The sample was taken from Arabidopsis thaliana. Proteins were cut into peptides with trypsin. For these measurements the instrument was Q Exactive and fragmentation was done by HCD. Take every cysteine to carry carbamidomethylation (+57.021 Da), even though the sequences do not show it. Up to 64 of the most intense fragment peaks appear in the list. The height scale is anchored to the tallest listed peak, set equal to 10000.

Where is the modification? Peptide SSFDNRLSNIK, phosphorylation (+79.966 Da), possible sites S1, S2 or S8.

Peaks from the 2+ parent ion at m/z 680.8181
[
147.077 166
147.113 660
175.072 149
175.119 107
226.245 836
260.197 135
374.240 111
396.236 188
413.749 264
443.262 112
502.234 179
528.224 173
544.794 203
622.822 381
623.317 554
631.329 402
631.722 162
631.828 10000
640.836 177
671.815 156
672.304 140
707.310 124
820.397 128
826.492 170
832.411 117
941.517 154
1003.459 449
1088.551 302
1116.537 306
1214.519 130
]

The assignment to S8 agrees with b2 at 175.072, b6 at 707.310 and b7 at 820.397, while the assignment to S2 does not. b2 at 175.072, b6 at 707.310 and b7 at 820.397: consistent with S8, not with S1. The modification lies on S8, hence SSFDNRLS[Phospho]NIK.

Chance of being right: 0.99
Peaks accounted for: 147.077 = a2, 147.113 = y1, 175.072 = b2, 260.197 = y2, 374.240 = y3, 413.749 = y7-H3PO4(2+), 443.262 = y4-H3PO4, 502.234 = b9-H3PO4(2+), 544.794 = y9-H3PO4(2+), 631.828 = precursor-H3PO4(2+), 671.815 = precursor-H2O(2+), 672.304 = precursor-NH3(2+), 707.310 = b6, 820.397 = b7, 826.492 = y7-H3PO4, 941.517 = y8-H3PO4, 1003.459 = b9-H3PO4, 1116.537 = b10-H3PO4, 1214.519 = b10